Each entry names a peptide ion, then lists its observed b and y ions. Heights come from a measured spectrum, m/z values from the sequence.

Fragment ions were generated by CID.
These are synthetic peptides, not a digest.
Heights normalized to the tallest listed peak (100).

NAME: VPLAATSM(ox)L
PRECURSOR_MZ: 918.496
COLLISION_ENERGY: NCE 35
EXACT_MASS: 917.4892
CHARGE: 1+
279.137[7] (y2);
310.213[6] (b3);
366.169[14] (y3);
381.250[15] (b4);
452.287[58] (b5);
467.217[17] (y4);
538.254[33] (y5);
553.334[52] (b6);
609.291[45] (y6);
640.366[35] (b7);
722.375[17] (y7);
787.402[100] (b8);
819.428[40] (y8)

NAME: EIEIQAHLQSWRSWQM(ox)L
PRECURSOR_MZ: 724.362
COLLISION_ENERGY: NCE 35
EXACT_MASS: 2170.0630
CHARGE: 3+
243.134[5] (b2);
279.137[18] (y2);
372.177[6] (b3);
407.196[9] (y3);
411.211[1] (b7++);
485.261[4] (b4);
531.783[2] (b9++);
555.263[11] (y8++);
575.299[8] (b10++);
593.275[31] (y4);
613.319[12] (b5);
619.293[16] (y9++);
668.338[38] (b11++);
684.356[9] (b6);
744.364[15] (y11++);
746.389[17] (b12++);
779.883[44] (y12++);
789.905[13] (b13++);
821.415[2] (b7);
836.408[13] (y6);
843.912[72] (y13++);
882.944[8] (b14++);
900.454[43] (y14++);
934.499[3] (b8);
946.974[67] (b15++);
964.975[100] (y15++);
1020.491[28] (b16++);
1021.517[11] (y16++);
1022.488[6] (y7);
1062.558[5] (b9);
1109.520[11] (y8);
1149.590[2] (b10);
1237.578[1] (y9);
1335.669[1] (b11);
1350.662[1] (y10);
1491.770[1] (b12)

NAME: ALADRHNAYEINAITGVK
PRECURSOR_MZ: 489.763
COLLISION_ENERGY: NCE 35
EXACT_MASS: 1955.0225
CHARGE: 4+
147.113[2] (y1);
185.128[3] (b2);
202.629[2] (y4++);
222.122[1] (b6+++);
246.181[1] (y2);
256.166[1] (b3);
259.171[6] (y5++);
260.137[1] (b7+++);
264.150[1] (b5++);
283.816[1] (b8+++);
294.689[10] (y6++);
303.203[14] (y3);
338.170[1] (b9+++);
351.711[27] (y7++);
371.193[2] (b4);
381.184[4] (b10+++);
404.250[100] (y4);
408.253[6] (y8++);
418.879[8] (b11+++);
425.220[6] (b8++);
456.893[45] (b12+++);
472.774[14] (y9++);
477.253[11] (y13+++);
480.572[82] (b13+++);
506.752[3] (b9++);
517.334[42] (y5);
518.267[39] (b14+++);
527.294[1] (b5);
529.286[5] (y14+++);
551.950[21] (b15+++);
554.306[2] (y10++);
570.957[8] (b16+++);
571.273[76] (b10++);
588.372[37] (y6);
591.308[5] (y16+++);
603.980[8] (b17+++);
627.815[80] (b11++);
629.002[15] (y17+++);
664.353[2] (b6);
684.836[65] (b12++);
702.414[17] (y7);
715.375[1] (y13++);
720.355[100] (b13++);
776.897[7] (b14++);
778.395[2] (b7);
793.426[1] (y14++);
815.499[1] (y8);
827.421[1] (b15++);
849.433[1] (b8);
855.932[2] (b16++)

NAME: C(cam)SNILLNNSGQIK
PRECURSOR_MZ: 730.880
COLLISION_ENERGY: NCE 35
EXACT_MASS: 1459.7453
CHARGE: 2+
248.070[6] (b2);
260.197[9] (y2);
362.113[21] (b3);
388.255[2] (y3);
437.243[1] (y8++);
445.277[16] (y4);
475.197[45] (b4);
532.309[71] (y5);
550.327[1] (y10++);
588.281[33] (b5);
607.349[3] (y11++);
646.352[27] (y6);
650.865[2] (y12++);
701.365[37] (b6);
760.395[87] (y7);
815.408[7] (b7);
873.479[91] (y8);
929.451[7] (b8);
986.563[100] (y9);
1016.483[5] (b9);
1073.504[4] (b10);
1099.647[13] (y10);
1201.563[12] (b11);
1213.690[5] (y11);
1314.647[18] (b12)

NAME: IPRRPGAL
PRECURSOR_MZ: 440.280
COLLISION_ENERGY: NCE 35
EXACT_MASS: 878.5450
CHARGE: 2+
132.102[1] (y1);
203.139[1] (y2);
211.144[1] (b2);
260.160[1] (y3);
262.177[1] (b4++);
335.211[2] (y6++);
339.214[2] (b6++);
357.213[6] (y4);
367.245[1] (b3);
374.732[3] (b7++);
383.738[100] (y7++);
513.314[3] (y5);
523.346[4] (b4);
620.399[1] (b5);
669.415[1] (y6);
677.421[1] (b6);
748.458[1] (b7);
766.468[1] (y7)

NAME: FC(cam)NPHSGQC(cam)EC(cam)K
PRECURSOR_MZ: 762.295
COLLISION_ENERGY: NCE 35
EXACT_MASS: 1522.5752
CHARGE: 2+
307.143[10] (y2);
308.106[21] (b2);
372.150[1] (b6++);
422.149[8] (b3);
436.186[1] (y3);
503.197[37] (y8++);
519.202[2] (b4);
544.705[1] (b9++);
551.724[13] (y9++);
596.217[11] (y4);
608.745[15] (y10++);
609.227[4] (b10++);
656.261[18] (b5);
688.761[18] (y11++);
724.275[5] (y5);
743.293[16] (b6);
781.297[24] (y6);
800.314[2] (b7);
868.329[52] (y7);
928.373[12] (b8);
1005.388[17] (y8);
1088.404[6] (b9);
1102.440[100] (y9);
1216.483[20] (y10);
1217.446[28] (b10);
1376.514[1] (y11);
1377.477[5] (b11)